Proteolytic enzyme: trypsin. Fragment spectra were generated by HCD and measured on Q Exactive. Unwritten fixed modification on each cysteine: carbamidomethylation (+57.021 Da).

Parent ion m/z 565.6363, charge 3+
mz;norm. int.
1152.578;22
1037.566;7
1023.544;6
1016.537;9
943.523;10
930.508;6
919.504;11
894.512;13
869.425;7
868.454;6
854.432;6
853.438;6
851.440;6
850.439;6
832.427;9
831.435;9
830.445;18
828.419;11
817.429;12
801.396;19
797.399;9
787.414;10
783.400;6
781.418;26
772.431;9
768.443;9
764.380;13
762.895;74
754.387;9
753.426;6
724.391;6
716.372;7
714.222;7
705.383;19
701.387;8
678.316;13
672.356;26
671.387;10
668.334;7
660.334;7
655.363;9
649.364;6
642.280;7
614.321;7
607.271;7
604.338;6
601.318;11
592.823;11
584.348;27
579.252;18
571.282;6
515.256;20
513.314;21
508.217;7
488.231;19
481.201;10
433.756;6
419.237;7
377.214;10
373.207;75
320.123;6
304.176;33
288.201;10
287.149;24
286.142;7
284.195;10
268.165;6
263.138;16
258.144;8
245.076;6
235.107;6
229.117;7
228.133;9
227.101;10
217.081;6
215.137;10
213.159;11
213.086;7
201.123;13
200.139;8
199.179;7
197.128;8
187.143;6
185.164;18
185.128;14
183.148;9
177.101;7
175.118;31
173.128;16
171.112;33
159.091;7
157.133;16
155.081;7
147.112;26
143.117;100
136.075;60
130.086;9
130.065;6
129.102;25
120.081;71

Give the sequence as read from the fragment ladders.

Precursor neutral mass is 1693.887 Da (m/z 565.6363, charge state 3+).

Here is the y series, read from the C-terminus and starting from water plus a proton (19.018):
y1 147.112: +128.094 = K
y3 373.207: +226.095 = a gap that may be E + P (this step gives no order)
y4 488.231: +115.024 = D
y5 601.318: +113.087 = L/I
y6 672.356: +71.038 = A
y7 801.396: +129.040 = E
Subtracting the last y ion from MH+: 893.50 = residues not identified by this step

b ladder, starting at 1.007 for a proton, read from the N-terminus:
b2 171.112: +170.105 = a gap that may be A + V, or G + L/I (this step gives no order)
b3 286.142: +115.030 = D
b5 571.282: +285.140 = a gap that may be E + R, or V + W (this step gives no order)
b6 668.334: +97.052 = P
b7 781.418: +113.084 = L/I
b9 1023.544: +242.126 = a gap that may be E + L/I, or K + N (this step gives no order)

The complement of y 801.396 lies 113.09 from b 781.418: L/I

Reading, N- to C-terminus: [gap 170.105]D[gap 285.140]PLLEALD[gap 226.095]K (unresolved stretches are given as masses). Read L as L or I.

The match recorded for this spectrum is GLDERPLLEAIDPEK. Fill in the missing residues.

170.105 Da is GL, whose residues add up to 170.106.
285.140 Da is ER, whose residues add up to 285.144.
226.095 Da is PE, whose residues add up to 226.095.
The peptide's calculated mass is 1693.889 Da.

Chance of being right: 0.99
Fragment ions: 129.102 is y1-H2O, 130.086 is y1-NH3, 143.117 is a2, 147.112 is y1, 171.112 is b2, 258.144 is a3, 286.142 is b3, 373.207 is y3, 488.231 is y4, 571.282 is b5, 601.318 is y5, 604.338 is b11 2+, 668.334 is b6, 672.356 is y6, 705.383 is y12 2+, 753.426 is a7, 754.387 is y13-NH3 2+, 762.895 is y13 2+, 781.418 is b7, 801.396 is y7, 1023.544 is b9